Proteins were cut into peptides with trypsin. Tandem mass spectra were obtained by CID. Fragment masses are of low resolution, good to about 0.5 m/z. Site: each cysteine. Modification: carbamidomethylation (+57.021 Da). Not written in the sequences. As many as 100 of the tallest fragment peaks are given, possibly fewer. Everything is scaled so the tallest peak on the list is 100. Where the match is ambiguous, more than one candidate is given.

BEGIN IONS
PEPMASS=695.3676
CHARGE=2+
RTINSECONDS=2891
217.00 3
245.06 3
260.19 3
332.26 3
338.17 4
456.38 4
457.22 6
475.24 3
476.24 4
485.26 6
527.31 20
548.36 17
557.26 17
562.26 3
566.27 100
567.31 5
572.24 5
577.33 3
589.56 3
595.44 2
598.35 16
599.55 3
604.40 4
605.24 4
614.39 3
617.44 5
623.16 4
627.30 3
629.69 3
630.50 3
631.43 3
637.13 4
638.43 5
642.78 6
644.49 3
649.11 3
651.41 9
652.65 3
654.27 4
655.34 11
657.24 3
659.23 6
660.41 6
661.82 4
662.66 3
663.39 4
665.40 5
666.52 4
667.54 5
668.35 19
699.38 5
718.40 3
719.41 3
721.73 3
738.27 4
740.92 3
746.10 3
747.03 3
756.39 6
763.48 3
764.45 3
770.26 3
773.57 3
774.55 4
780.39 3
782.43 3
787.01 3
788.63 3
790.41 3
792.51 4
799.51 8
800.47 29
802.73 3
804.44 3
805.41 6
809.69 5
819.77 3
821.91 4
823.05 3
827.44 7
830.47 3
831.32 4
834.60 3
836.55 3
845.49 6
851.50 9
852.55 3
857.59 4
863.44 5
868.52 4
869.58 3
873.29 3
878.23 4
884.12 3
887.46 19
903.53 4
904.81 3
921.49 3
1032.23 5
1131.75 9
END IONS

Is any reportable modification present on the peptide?
None to report.

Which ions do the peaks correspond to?
y2 260.19 | y5 527.31 | y6 598.35 | y7 699.38 | y8 800.47 | y9 887.46 | y11 1131.75 | y11++ 566.27 | y8-H2O 782.43 | y11-H2O++ 557.26 | b3-H2O 338.17 | b4-H2O 485.26 | b5-H2O 572.24 | a4 475.24 | a5 562.26

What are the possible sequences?
EEPFSTTAPAVIK, probability 99%

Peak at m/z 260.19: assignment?
m/z 260.19 is due to y2, that is, the last 2 residues (IK), charge 1+.